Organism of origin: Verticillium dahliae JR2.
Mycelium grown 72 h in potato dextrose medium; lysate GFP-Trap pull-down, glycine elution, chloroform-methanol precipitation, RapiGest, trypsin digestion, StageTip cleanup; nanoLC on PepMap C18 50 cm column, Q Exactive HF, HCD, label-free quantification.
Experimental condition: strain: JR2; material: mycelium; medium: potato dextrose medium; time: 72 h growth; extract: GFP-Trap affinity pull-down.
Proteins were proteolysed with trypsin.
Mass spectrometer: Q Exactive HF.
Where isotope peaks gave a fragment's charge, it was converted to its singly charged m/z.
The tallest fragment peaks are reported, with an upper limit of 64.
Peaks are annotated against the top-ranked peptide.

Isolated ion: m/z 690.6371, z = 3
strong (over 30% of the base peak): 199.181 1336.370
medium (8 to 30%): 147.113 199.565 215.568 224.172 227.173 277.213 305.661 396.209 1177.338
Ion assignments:
- y1, 147.113
- a2, 199.181
- b2, 227.173
Suggested sequence: LITEGHAYSDDTDQETM[Oxidation]K (tentative)
Neutral mass: 2068.889 Da